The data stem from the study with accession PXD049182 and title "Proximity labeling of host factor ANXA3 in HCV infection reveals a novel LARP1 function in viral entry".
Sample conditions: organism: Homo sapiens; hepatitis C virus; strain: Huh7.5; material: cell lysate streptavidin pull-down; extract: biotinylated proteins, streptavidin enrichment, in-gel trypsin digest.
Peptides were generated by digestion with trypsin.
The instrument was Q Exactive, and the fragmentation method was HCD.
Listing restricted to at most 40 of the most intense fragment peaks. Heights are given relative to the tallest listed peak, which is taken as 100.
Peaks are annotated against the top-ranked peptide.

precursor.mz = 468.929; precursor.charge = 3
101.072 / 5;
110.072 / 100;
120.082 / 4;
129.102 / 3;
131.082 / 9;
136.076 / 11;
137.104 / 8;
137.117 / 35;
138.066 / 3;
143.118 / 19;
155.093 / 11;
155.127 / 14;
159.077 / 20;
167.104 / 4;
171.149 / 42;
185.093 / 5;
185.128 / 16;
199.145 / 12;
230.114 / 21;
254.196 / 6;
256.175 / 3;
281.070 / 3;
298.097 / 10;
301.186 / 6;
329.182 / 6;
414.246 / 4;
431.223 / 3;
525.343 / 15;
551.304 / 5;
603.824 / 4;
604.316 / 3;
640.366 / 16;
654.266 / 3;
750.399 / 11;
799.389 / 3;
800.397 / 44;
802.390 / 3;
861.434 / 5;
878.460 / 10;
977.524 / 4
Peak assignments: 155.127 -> y1 +K(+8.01), 256.175 -> y2 +T, 414.246 -> y4 +SA, 551.304 -> y5 +H, 750.399 -> y7 +AQ, 878.460 -> y8 +Q, 977.524 -> y9 +V, 603.824 -> y12 2+ +SAA, 199.145 -> b2 +VV, 137.117 -> y1-H2O, 861.434 -> y8-NH3, 431.223 -> y8-NH3 2+, 171.149 -> a2, 131.082 -> internal SA-CO, 159.077 -> internal SA, 230.114 -> internal SAA, 329.182 -> internal VSAA, 101.072 -> imm Q, 110.072 -> imm H
Assignment: VVSAAVQAQHSATK(+8.01)
Certainty: very strong, 99%
Close rivals: none
Modified residues: a heavy SILAC label on K14
Bond coverage: 8 of 13
Neutral mass: 1403.765 Da
Order taken from the database: S3-A5, A8-Q9, S11-A12